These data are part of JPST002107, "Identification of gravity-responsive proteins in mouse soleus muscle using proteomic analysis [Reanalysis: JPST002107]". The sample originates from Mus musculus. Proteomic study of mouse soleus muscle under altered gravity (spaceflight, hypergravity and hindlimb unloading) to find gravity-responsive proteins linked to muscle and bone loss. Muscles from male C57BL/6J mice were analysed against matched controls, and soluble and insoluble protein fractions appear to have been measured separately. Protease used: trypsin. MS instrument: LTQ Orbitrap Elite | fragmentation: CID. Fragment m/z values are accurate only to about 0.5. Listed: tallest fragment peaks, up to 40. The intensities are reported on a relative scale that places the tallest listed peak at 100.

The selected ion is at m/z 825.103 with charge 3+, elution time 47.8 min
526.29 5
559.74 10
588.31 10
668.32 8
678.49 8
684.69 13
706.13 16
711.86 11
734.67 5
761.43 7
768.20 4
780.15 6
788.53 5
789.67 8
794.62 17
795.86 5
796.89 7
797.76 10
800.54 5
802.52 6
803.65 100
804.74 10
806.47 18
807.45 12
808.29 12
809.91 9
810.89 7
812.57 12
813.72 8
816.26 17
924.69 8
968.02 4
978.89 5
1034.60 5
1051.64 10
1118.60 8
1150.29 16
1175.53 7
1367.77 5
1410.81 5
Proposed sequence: (+57.02)-KLVKEIIAVSC(+57.02)GPSQC(+57.02)QETIR
Estimated confidence: 0.40
Not ruled out: KLVK(+57.02)EIIAVSC(+57.02)GPSQC(+57.02)QETIR, probability 0.10; K(+57.02)LVKEIIAVSC(+57.02)GPSQC(+57.02)QETIR, probability 0.10; KLVKE(+57.02)IIAVSC(+57.02)GPSQC(+57.02)QETIR, probability 0.10; anything else, probability 0.30
Positional isomers that this scan does not fully resolve.
Neutral mass: 2472.287 Da
Matched peaks for the leading candidate: y6 at 806.47, y9 at 1118.60, y9++ at 559.74, y10 at 1175.53, y10++ at 588.31, y11++ at 668.32, y12++ at 711.86, y14++ at 796.89, b9 at 1051.64, b12++ at 678.49, b17++ at 978.89, b20++ at 1150.29, a8 at 924.69, y6 isotope at 807.45